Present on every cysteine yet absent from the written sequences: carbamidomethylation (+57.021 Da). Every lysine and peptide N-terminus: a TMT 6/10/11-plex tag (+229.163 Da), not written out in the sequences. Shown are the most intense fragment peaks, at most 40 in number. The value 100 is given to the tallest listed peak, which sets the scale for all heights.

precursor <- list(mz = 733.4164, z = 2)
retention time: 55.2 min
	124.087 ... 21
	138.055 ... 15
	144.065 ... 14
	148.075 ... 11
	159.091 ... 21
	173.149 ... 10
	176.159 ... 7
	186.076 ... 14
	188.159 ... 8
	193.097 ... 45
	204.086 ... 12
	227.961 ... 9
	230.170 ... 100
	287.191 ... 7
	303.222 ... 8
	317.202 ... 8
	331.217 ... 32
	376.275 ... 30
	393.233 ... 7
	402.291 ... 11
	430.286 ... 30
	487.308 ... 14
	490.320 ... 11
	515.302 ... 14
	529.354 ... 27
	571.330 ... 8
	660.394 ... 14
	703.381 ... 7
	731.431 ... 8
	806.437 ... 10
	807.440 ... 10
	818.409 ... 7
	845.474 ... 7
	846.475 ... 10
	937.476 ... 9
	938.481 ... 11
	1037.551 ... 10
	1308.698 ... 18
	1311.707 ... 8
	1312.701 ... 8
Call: TVVMANMNK
Match probability: 99%
Could also be: none close
Monoisotopic mass: 1464.8198 Da
Precursor error: -1.1 ppm
Matched intensity: 49%
Bond coverage: 8 of 8
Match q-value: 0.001
Source protein: Myosin heavy chain 95F (jar, Q01989)
Protein's organism: Drosophila melanogaster
Precursor neutral mass: 1464.818 Da
Peptide ends: one end was not made by the enzyme
Stretches of unproven order: none
What each peak is: 230.17 cleaved tag, 303.22 a1, 331.22 b1, 376.28 y1, 402.29 a2, 430.29 b2, 490.32 y2, 529.35 b3, 660.39 b4, 731.43 b5, 806.44 y5, 807.44 y5 M+1, 845.47 b6, 937.48 y6

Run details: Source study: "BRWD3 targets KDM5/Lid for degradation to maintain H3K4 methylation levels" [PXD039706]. Sample species: Drosophila melanogaster. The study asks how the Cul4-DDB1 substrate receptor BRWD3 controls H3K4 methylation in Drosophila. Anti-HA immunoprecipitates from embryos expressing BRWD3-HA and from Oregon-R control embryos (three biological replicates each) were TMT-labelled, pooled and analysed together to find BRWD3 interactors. Recorded for this sample: material: embryos; time: 18-24 h after egg laying; extract: anti-HA immunoprecipitation; mixed conditions: BRWD3-HA IP and Oregon-R control IP, 3 replicates each. Digestion protease: trypsin. Data were collected with HCD fragmentation on Orbitrap Fusion.